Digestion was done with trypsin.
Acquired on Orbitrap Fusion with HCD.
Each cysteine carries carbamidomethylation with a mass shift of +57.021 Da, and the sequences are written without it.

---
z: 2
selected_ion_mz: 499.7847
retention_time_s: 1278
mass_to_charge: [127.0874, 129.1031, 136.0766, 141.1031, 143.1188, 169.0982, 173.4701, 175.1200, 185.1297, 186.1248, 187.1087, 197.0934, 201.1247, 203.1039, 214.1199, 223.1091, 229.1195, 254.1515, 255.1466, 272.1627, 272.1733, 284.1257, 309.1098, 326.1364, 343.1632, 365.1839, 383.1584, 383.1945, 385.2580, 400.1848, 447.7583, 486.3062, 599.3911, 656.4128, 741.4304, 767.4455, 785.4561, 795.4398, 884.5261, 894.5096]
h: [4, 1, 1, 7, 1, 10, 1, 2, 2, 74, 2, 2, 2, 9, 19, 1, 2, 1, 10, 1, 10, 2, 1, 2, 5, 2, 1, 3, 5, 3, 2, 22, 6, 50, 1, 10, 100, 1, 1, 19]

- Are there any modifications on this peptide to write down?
  Modifications to report: none.

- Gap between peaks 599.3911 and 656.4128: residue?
  The residue mass of glycine (G) is 57.0215, which matches the gap of 57.0217.

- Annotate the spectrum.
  {"y1": 175.12, "a2": 186.12, "b2-NH3": 197.09, "VE-CO internal": 201.12, "b2": 214.12, "VE internal": 229.12, "GIT-H2O internal": 254.15, "y2-NH3": 255.15, "GIT internal": 272.16, "y2": 272.17, "b3-NH3": 326.14, "b3": 343.16, "b4-NH3": 383.16, "y3": 385.26, "b4": 400.18, "y4": 486.31, "y5": 599.39, "y6": 656.41, "y7-H2O": 767.45, "y7": 785.46, "y8": 884.53}

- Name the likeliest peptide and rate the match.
  NVEGITLPR
Probability correct: 99%